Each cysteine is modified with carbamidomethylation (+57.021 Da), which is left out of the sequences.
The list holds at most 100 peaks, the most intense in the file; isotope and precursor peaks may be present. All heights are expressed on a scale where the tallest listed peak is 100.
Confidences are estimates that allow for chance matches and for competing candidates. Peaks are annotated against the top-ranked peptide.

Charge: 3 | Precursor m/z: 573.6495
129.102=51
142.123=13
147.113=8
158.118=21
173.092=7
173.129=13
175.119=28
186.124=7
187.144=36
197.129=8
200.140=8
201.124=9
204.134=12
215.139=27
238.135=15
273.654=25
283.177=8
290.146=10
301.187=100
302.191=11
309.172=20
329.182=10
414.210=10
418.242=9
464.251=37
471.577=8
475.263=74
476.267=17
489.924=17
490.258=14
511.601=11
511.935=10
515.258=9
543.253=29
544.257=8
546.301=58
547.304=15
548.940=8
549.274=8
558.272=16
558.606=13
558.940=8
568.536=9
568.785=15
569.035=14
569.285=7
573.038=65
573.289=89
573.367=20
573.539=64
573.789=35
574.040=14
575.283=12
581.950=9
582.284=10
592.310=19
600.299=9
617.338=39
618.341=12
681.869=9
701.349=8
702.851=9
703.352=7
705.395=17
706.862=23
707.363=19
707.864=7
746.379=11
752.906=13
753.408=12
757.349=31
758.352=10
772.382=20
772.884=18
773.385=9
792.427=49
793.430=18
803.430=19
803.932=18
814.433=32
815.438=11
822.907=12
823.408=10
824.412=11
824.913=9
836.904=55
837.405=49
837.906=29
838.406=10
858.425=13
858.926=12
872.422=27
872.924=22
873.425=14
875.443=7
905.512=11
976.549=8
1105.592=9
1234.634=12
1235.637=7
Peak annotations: y(1) = 147.113; y(2) = 204.134; y(3) = 301.187; y(4) = 464.251; y(5) = 592.310; y(6) = 705.395; y(7) = 792.427; y(8) = 905.512; y(9) = 976.549; y(10) = 1105.592; y(11) = 1234.634; y(12)++ = 681.869; y(14)++ = 752.906; y(15)++ = 803.430; b(2) = 215.139; b(8) = 814.433; y(1)-H2O = 129.102; y(2)-H2O = 186.124; y(3)-H2O = 283.177; y(5)-NH3 = 575.283; b(2)-H2O = 197.129; a(2) = 187.144; internal-AKE = 329.182; y(3) iso1 = 302.191; y(14)++ iso1 = 753.408; y(7) iso1 = 793.430; y(15)++ iso1 = 803.932; b(8) iso1 = 815.438; y(11) iso1 = 1235.637
Candidates, best first: {"ITAAKEEALSLQYPGK": "high, 99%"}
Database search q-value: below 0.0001; Taxon: Sulfurospirillum multivorans

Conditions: The study's record names Sulfurospirillum multivorans and Sulfurospirillum cavolei NBRC 109482. Conditions of this sample: material: cells; extract: crude extract, short SDS gel cleanup. The digestion used trypsin. The instrument was Orbitrap Fusion, and the fragmentation method was HCD.